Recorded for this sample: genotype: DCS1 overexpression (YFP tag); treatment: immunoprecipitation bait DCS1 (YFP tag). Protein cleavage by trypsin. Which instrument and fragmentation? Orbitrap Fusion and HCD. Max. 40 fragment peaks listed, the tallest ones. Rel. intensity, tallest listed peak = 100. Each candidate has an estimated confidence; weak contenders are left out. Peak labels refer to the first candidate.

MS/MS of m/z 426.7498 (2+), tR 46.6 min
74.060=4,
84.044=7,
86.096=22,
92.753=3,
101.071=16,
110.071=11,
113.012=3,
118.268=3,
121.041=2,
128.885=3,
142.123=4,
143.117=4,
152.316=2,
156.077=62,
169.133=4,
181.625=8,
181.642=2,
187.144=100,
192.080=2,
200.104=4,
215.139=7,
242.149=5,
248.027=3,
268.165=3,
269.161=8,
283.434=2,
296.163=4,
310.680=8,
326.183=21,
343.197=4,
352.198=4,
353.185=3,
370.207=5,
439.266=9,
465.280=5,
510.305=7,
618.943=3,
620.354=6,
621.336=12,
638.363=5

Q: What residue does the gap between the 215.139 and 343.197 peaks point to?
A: The separation is 128.058, consistent with glutamine (Q) at residue mass 128.059.

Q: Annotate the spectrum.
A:
mz,ion
156.077,y1 +H
269.161,y2 +L
326.183,y3 +G
439.266,y4 +I
510.305,y5 +A
638.363,y6 +Q
215.139,b2 +TI
343.197,b3 +Q
621.336,y6-NH3
74.060,a1
187.144,a2
200.104,internal-QA
242.149,internal-IQ
370.207,internal-QAIG
84.044,Q-NH3 immonium
86.096,L/I immonium
101.071,Q immonium
110.071,H immonium

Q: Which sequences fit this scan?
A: TIQAIGLH
Chance of being right: 99%

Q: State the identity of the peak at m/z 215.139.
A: m/z 215.139 corresponds to b2, i.e. the first 2 residues (TI), charge 1+.

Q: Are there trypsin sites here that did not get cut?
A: Zero missed sites.

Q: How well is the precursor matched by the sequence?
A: The calculated m/z is 426.7505, so the error is -1.7 ppm.

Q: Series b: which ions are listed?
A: b2 and b3.